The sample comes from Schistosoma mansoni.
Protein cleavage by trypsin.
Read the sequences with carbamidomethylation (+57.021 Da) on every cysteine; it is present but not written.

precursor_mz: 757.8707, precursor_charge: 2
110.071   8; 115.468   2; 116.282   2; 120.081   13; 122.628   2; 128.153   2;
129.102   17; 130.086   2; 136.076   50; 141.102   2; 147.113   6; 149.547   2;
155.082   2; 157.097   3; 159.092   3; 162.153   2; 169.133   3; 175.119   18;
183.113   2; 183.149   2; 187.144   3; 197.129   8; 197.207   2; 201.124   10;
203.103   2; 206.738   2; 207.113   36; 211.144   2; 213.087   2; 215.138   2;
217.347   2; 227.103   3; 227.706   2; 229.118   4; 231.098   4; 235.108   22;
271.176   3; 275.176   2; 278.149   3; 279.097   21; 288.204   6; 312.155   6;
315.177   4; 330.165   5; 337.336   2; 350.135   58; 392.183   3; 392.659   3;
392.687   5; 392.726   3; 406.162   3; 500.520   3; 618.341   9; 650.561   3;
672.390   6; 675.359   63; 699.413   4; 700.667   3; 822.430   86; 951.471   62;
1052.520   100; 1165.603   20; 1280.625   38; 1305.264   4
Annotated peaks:
175.12: y1
288.20: y2
618.34: y5
675.36: y6
822.43: y7
951.47: y8
1052.52: y9
1165.60: y10
1280.63: y11
235.11: b2
350.14: b3
271.18: y2-NH3
207.11: a2
187.14: internal LT-CO
197.13: internal LT-H2O
201.12: internal DL-CO
203.10: internal TE-CO
213.09: internal TE-H2O
215.14: internal LT
229.12: internal DL
231.10: internal TE
279.10: internal YD
312.16: internal DLT-H2O
330.17: internal DLT
392.18: internal YDL
120.08: F immonium
136.08: Y immonium
Plausible peptides:
  AYDLTEFGGCILR (0.99)
Calculated mass: 1513.7235 Da
Share of listed intensity explained: 84%
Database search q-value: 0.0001
Measured neutral mass: 1513.727 Da